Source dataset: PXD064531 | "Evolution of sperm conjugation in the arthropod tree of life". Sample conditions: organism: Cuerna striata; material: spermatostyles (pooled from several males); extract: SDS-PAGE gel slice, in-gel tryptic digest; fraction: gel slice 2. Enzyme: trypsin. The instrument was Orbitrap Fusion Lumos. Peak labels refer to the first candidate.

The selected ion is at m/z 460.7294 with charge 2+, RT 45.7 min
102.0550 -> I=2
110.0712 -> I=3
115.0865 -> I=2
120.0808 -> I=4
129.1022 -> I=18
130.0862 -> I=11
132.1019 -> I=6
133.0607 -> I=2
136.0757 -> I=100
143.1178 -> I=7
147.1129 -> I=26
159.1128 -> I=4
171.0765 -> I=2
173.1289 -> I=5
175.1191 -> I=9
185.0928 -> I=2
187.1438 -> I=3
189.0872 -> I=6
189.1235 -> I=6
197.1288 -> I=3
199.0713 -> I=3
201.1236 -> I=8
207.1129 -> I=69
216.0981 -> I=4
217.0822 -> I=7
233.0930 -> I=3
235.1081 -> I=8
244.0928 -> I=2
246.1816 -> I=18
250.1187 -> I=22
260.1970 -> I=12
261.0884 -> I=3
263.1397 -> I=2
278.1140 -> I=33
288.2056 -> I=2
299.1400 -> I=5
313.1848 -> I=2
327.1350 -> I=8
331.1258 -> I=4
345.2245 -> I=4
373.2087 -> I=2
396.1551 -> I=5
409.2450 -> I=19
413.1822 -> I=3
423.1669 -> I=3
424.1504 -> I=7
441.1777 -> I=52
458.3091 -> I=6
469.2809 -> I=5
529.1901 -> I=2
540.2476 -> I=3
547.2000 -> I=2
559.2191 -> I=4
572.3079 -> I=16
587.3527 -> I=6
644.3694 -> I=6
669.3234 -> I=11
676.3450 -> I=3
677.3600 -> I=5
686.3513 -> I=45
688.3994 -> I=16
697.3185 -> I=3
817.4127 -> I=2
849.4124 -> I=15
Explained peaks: 147.1129 -> y1 | 246.1816 -> y2 | 409.2450 -> y3 | 572.3079 -> y4 | 686.3513 -> y5 | 849.4124 -> y6 | 235.1081 -> b2 | 129.1022 -> y1-H2O | 130.0862 -> y1-NH3 | 669.3234 -> y5-NH3 | 207.1129 -> a2 | 250.1187 -> internal-YN-CO | 263.1397 -> internal-YV | 278.1140 -> internal-YN | 299.1400 -> internal-YY-CO | 327.1350 -> internal-YY | 441.1777 -> internal-YNY | 540.2476 -> internal-NYYV | 136.0757 -> imm Y
Leading candidate: AYNYYVK (prob. 0.99)
Mods: none
Precursor error: +0.3 ppm
Intensity explained: 71%
Bonds covered: 6 of 6
Source protein: Tetratricopeptide repeat protein 29 (g.19467, A0A1B6EWT9)
Position in protein: 417-423
Precursor neutral mass: 919.444 Da
Residues the ladder does not order: none